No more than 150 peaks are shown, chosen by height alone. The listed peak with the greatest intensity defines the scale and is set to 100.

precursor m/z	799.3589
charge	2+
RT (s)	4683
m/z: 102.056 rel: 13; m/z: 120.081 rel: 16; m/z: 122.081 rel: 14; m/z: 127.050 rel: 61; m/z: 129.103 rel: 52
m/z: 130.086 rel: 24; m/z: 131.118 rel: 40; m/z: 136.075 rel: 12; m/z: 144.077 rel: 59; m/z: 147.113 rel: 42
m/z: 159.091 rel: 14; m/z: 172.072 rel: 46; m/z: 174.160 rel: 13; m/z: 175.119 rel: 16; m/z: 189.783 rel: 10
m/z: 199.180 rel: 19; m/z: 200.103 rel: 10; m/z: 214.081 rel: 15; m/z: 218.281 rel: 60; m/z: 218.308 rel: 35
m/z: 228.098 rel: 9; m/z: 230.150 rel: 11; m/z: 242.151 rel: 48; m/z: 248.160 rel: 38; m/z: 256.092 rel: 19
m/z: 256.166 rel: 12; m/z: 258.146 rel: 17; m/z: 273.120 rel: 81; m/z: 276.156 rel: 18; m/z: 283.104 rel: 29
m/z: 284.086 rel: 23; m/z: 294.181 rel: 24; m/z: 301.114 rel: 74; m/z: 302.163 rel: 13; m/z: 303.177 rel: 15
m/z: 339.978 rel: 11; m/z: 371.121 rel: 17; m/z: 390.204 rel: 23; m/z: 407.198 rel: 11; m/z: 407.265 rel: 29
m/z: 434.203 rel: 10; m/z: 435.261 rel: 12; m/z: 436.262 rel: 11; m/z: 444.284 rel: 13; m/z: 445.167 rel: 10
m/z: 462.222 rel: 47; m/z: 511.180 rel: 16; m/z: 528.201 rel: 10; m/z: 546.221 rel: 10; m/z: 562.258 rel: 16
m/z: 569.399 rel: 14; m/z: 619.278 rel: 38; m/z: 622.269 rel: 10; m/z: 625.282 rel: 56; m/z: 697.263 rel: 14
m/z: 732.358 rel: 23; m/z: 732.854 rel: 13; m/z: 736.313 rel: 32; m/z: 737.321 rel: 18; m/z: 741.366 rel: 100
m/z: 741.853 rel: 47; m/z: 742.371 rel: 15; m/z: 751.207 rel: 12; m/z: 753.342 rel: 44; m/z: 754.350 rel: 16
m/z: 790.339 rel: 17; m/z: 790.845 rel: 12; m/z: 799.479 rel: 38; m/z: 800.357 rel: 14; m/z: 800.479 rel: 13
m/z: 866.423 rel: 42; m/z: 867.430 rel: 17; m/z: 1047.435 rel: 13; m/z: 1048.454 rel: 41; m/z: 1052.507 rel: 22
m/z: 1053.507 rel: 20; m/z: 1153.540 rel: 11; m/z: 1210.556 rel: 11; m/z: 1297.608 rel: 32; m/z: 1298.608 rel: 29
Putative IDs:
  [Carbamidomethyl]-NESGTWIQYGEEK, moderate, 70%
  NE[Carbamidomethyl]SGTWIQYGEEK, very weak, 10%
Positional isomers that this scan does not fully resolve.
Organism: Homo sapiens | Observed mass: 1596.703 Da
Ions assigned (top candidate): 102.056 = immonium E, 129.103 = y1-H2O, 130.086 = y1-NH3, 136.075 = immonium Y, 144.077 = a1, 147.113 = y1, 159.091 = immonium W, 172.072 = b1, 242.151 = int. IQ, 258.146 = y2-H2O, 273.120 = a2, 276.156 = y2, 283.104 = b2-H2O, 284.086 = b2-NH3, 301.114 = b2, 371.121 = b3-NH3, 445.167 = b4, 462.222 = y4, 528.201 = b5-H2O, 546.221 = b5, 625.282 = y5, 736.313 = y6-NH3, 737.321 = y6-NH3 13C, 753.342 = y6, 754.350 = y6 13C, 866.423 = y7, 867.430 = y7 13C, 1052.507 = y8, 1053.507 = y8 13C, 1297.608 = y11, 1298.608 = y11 13C

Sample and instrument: Source species: Homo sapiens. The study maps RNA-binding proteins (the RBPome) of primary T helper cells by UV crosslinking followed by oligo-dT RNA interactome capture and orthogonal organic phase separation. This human RNA interactome capture subset compares UV-crosslinked with non-crosslinked CD4+ T cell blasts cultured under TH0 conditions from separate donors, plus one induced regulatory T cell sample. Sample conditions: material: induced regulatory CD4+ T cells; treatment: UV crosslinking; extract: oligo-dT RNA interactome capture eluate, RNase treated. Peptides were produced with trypsin as the protease. The instrument was Q Exactive HF, and the fragmentation method was HCD.